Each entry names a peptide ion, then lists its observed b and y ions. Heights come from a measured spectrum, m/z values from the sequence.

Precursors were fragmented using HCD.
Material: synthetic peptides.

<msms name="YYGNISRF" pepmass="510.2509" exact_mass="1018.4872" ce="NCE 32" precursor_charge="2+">
<mz_values>166.086 322.187 327.134 384.155 409.219 522.303 636.346 693.368 856.431</mz_values>
<intensity_values>2 1 5 2 10 7 8 100 30</intensity_values>
<ion>"y1" "y2" "b2" "b3" "y3" "y4" "y5" "y6" "y7"</ion>
</msms>

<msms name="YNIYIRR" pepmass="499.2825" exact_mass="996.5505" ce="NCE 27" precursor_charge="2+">
<mz_values>175.119 278.114 304.187 360.729 391.198 417.751 444.304 607.367 720.452 823.446 834.494</mz_values>
<intensity_values>86 100 9 24 24 31 14 37 26 53 8</intensity_values>
<ion>"y1" "b2" "y4(2+)" "y5(2+)" "b3" "y6(2+)" "y3" "y4" "y5" "b6" "y6"</ion>
</msms>

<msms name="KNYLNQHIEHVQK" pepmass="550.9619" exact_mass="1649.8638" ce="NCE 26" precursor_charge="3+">
<mz_values>147.113 275.171 449.730 506.272 511.299 566.797 623.339 639.323 640.341 688.857 704.870 752.886 761.394 761.892 898.453</mz_values>
<intensity_values>20 13 20 7 13 7 20 33 27 27 40 40 7 100 7</intensity_values>
<ion>"y1" "y2" "b7(2+)" "b8(2+)" "y4" "y9(2+)" "y10(2+)" "b10(2+)" "y5" "b11(2+)" "y11(2+)" "b12(2+)" "b6" "y12(2+)" "b7"</ion>
</msms>

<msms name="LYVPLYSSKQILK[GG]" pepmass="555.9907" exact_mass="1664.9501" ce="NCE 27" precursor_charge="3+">
<mz_values>261.156 277.155 374.240 376.223 459.274 473.276 487.324 540.806 586.360 590.324 597.348 615.382 645.874 646.866 695.409 743.477 776.940 830.509 917.541 1080.605 1179.641 1193.689 1290.742 1292.725</mz_values>
<intensity_values>40 82 15 13 1 3 2 4 2 1 3 2 100 16 56 2 3 5 20 18 2 4 3 2</intensity_values>
<ion>"y1" "b2" "y2" "b3" "y7(2+)" "b4" "y3" "y8(2+)" "b5" "b10(2+)" "y9(2+)" "y4" "y10(2+)" "b11(2+)" "y11(2+)" "y5" "y12(2+)" "y6" "y7" "y8" "b10" "y9" "y10" "b11"</ion>
</msms>

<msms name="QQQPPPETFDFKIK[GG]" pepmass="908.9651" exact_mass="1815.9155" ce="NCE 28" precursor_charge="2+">
<mz_values>257.124 261.156 374.240 385.183 482.236 502.335 579.289 619.824 649.403 668.351 716.877 764.430 780.906 906.432 911.499 1012.546 1238.642 1335.694 1432.747</mz_values>
<intensity_values>35 12 11 38 2 6 2 4 17 29 93 4 2 2 6 10 17 35 100</intensity_values>
<ion>"b2" "y1" "y2" "b3" "b4" "y3" "b5" "y9(2+)" "y4" "y10(2+)" "y11(2+)" "y5" "y12(2+)" "b8" "y6" "y7" "y9" "y10" "y11"</ion>
</msms>

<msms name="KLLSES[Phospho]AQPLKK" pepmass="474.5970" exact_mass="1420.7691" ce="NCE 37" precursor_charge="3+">
<mz_values>147.113 242.186 243.176 275.208 355.270 388.292 442.302 485.345 571.345 684.440</mz_values>
<intensity_values>28 24 18 46 14 17 4 100 6 7</intensity_values>
<ion>"y1" "b2" "y4(2+)" "y2" "b3" "y3" "b4" "y4" "b5" "y6"</ion>
</msms>

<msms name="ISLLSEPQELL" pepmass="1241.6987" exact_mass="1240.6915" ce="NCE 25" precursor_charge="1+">
<mz_values>314.207 427.292 599.340 643.366 728.383 815.415 868.477 928.499 997.520 1041.583 1110.604</mz_values>
<intensity_values>2 1 100 6 5 3 2 2 9 2 8</intensity_values>
<ion>"b3" "b4" "y5" "b6" "y6" "y7" "b8" "y8" "b9" "y9" "b10"</ion>
</msms>

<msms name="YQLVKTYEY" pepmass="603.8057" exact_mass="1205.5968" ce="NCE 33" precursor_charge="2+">
<mz_values>182.081 292.129 311.124 405.213 474.187 513.269 575.235 703.330 733.424 802.398 896.488 915.482 1025.530 1043.541</mz_values>
<intensity_values>37 100 8 26 4 16 4 38 6 25 3 33 5 2</intensity_values>
<ion>"y1" "b2" "y2" "b3" "y3" "b8(2+)" "y4" "y5" "b6" "y6" "b7" "y7" "b8" "y8"</ion>
</msms>

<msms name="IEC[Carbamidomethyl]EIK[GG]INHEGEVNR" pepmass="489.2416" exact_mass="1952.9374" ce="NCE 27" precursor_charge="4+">
<mz_values>175.119 243.134 289.162 388.230 403.165 420.702 437.225 444.218 474.920 477.723 500.760 532.207 534.265 571.278 574.294 614.292 626.311 645.291 655.334 703.337 711.876 776.397 887.429 954.439</mz_values>
<intensity_values>14 31 8 13 19 23 12 19 12 50 11 25 78 66 59 52 20 19 100 31 56 42 13 7</intensity_values>
<ion>"y1" "b2" "y2" "y3" "b3" "y7(2+)" "y10(3+)" "b6(2+)" "y11(3+)" "y8(2+)" "b7(2+)" "b4" "y9(2+)" "y13(3+)" "y5" "y14(3+)" "b9(2+)" "b5" "y10(2+)" "y6" "y11(2+)" "y12(2+)" "b6" "y8"</ion>
</msms>

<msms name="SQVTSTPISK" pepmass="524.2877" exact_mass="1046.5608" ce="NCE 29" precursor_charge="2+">
<mz_values>147.113 216.098 234.145 315.166 347.229 416.214 444.282 545.329 632.361 733.409 832.477</mz_values>
<intensity_values>5 100 8 14 1 4 32 9 22 61 72</intensity_values>
<ion>"y1" "b2" "y2" "b3" "y3" "b4" "y4" "y5" "y6" "y7" "y8"</ion>
</msms>

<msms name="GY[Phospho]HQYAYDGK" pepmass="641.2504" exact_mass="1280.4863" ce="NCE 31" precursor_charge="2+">
<mz_values>147.113 204.134 301.058 319.161 438.117 482.225 491.225 553.262 566.176 612.740 716.325 729.239 800.276 844.384 963.340 981.442 1078.367 1135.388</mz_values>
<intensity_values>19 100 3 34 34 30 57 24 52 6 36 29 40 26 17 8 44 9</intensity_values>
<ion>"y1" "y2" "b2" "y3" "b3" "y4" "y8(2+)" "y5" "b4" "y9(2+)" "y6" "b5" "b6" "y7" "b7" "y8" "b8" "b9"</ion>
</msms>

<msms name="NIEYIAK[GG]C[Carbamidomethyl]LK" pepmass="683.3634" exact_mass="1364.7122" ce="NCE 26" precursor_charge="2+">
<mz_values>147.113 228.134 357.177 420.228 520.240 569.800 626.342 633.324 662.365 733.403 846.487 946.499 1009.550 1138.593 1219.614</mz_values>
<intensity_values>16 52 38 12 22 28 30 12 23 53 44 5 66 100 7</intensity_values>
<ion>"y1" "b2" "b3" "y3" "b4" "y8(2+)" "y9(2+)" "b5" "y4" "y5" "y6" "b7" "y7" "y8" "b9"</ion>
</msms>

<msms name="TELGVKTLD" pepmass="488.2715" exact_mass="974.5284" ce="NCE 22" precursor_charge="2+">
<mz_values>134.045 231.098 247.129 344.182 373.226 401.203 421.753 437.748 476.271 500.271 575.340 632.361 729.414 745.445 842.498 874.488</mz_values>
<intensity_values>9 92 2 16 8 4 3 1 13 5 6 51 6 100 9 2</intensity_values>
<ion>"y1" "b2" "y2" "b3" "y7(2+)" "b4" "b8(2+)" "y8(2+)" "y4" "b5" "y5" "y6" "b7" "y7" "b8" "y8"</ion>
</msms>

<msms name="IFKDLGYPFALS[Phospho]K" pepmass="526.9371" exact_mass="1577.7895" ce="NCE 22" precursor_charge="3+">
<mz_values>261.160 314.111 337.697 371.680 419.229 427.195 467.755 481.723 498.232 504.282 541.289 617.366 645.301 659.826 674.387 733.360 742.354 837.451</mz_values>
<intensity_values>10 2 3 100 41 2 11 2 13 3 4 2 14 15 30 22 77 98</intensity_values>
<ion>"b2" "y2" "b6(2+)" "y6(2+)" "b7(2+)" "y3" "b8(2+)" "y8(2+)" "y4" "b4" "b9(2+)" "b5" "y5" "y11(2+)" "b6" "y12(2+)" "y6" "b7"</ion>
</msms>